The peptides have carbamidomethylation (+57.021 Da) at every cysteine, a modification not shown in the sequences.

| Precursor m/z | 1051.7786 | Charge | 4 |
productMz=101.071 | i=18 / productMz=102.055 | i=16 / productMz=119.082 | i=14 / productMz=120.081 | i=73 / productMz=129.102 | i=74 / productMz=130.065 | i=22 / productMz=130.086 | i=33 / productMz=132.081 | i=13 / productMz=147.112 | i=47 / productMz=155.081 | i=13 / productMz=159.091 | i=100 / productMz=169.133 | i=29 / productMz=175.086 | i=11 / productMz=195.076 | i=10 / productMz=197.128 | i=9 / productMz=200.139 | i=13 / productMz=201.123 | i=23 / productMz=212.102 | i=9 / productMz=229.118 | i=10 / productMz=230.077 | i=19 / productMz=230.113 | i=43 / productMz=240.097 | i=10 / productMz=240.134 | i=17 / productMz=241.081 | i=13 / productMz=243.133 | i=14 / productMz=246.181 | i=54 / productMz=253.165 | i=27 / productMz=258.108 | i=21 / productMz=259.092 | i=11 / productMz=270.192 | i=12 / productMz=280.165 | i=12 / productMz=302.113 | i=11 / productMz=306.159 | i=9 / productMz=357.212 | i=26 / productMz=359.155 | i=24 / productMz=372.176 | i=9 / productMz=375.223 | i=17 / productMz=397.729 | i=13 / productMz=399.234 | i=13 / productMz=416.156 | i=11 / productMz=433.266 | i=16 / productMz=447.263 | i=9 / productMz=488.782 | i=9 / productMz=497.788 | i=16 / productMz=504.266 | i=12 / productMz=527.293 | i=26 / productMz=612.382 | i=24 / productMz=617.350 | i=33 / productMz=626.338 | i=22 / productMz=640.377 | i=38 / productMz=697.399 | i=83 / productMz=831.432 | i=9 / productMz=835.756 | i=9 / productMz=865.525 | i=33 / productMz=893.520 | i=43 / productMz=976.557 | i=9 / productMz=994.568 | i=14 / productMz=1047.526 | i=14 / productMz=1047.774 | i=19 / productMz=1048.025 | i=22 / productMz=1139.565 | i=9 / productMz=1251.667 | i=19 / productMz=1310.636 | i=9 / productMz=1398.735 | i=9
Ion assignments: 147.112 [y1] | 246.181 [y2] | 375.223 [y3] | 504.266 [y4] | 617.350 [y5] | 831.432 [y14^2+] | 1139.565 [y19^2+] | 835.756 [y21^3+] | 1310.636 [y22^2+] | 270.192 [b2] | 399.234 [b3] | 527.293 [b4] | 640.377 [b5] | 697.399 [b6] | 397.729 [b7^2+] | 893.520 [b8] | 447.263 [b8^2+] | 994.568 [b9] | 497.788 [b9^2+] | 1251.667 [b11] | 626.338 [b11^2+] | 1398.735 [b12] | 129.102 [y1-H2O] | 130.086 [y1-NH3] | 357.212 [y3-H2O] | 253.165 [b2-NH3] | 976.557 [b9-H2O] | 488.782 [b9-H2O^2+] | 612.382 [a5] | 865.525 [a8] | 1047.526 [precursor-NH3^4+] | 155.081 [internal-GP] | 169.133 [internal-PV-CO] | 197.128 [internal-PV] | 201.123 [internal-VT] | 212.102 [internal-TQ-H2O] | 229.118 [internal-DL] | 230.077 [internal-DN] | 230.113 [internal-TQ] | 240.097 [internal-EQ-H2O] | 241.081 [internal-EE-H2O] | 243.133 [internal-LE] | 258.108 [internal-EQ] | 259.092 [internal-EE] | 302.113 [internal-WD] | 359.155 [internal-TQE] | 372.176 [internal-LEE] | 416.156 [internal-WDN] | 101.071 [immonium Q] | 102.055 [immonium E] | 120.081 [immonium F] | 159.091 [immonium W] | 1047.774 [precursor-NH3^4+ 13C] | 1048.025 [precursor-NH3^4+ 13C2]
ID: LREQLGPVTQEFWDNLEKETEGLRQEMSKDLEEVK
Probability: 0.99
Mods: none; Elemental formula: C182H291N49O63S; Calculated mass: 4203.0794 Da; Matched intensity: 90%; Measured neutral mass: 4203.085 Da; Residues whose order the peaks leave open: L1-R2, Q10-E11, N15-L16, E17-E21, G22-D30

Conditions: The material is from Homo sapiens. Conditions of this sample: material: plasma; extract: strong anion exchange eluate, 0.8 M NaCl, chondroitinase ABC; method: Q Exactive, HCD. Cleavage enzyme: trypsin. Peptide fragmentation: HCD.